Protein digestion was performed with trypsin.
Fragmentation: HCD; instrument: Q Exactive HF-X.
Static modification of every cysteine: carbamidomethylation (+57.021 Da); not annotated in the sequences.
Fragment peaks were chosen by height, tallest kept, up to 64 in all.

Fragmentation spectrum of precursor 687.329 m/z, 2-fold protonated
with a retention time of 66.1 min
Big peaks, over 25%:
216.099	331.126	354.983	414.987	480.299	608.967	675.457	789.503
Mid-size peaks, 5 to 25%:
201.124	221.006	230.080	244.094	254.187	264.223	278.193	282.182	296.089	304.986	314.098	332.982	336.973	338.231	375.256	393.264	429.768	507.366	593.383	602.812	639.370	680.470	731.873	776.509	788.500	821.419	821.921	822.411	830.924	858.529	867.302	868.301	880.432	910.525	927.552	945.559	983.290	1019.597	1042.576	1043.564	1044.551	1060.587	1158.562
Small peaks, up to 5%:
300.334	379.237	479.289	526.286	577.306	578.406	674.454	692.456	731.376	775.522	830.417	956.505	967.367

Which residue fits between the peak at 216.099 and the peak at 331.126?
The observed gap, 115.027, agrees with the residue mass of aspartate (D), 115.027.

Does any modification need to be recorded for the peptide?
Yes. Present: phosphorylation on S5 and a SILAC label on K12.

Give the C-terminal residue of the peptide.
That is lysine (K).

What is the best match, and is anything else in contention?
  SQDSS(+79.97)PVLSELK(+4.03) (0.99)

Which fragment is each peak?
216.10 b2
264.22 y2
314.10 b3-NH3
331.13 b3
375.26 y3-H2O
393.26 y3
429.77 y8-H3PO4^2
480.30 y4
526.29 internal PVLSE
593.38 y5
639.37 internal PVLSEL
692.46 y6
789.50 y7
858.53 y8-H3PO4
945.56 y9-H3PO4
956.51 y8
1060.59 y10-H3PO4
1158.56 y10

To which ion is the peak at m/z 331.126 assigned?
Ion b3 is the peak at m/z 331.126: the first 3 residues (SQD), charge 1+.

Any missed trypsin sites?
Zero missed sites.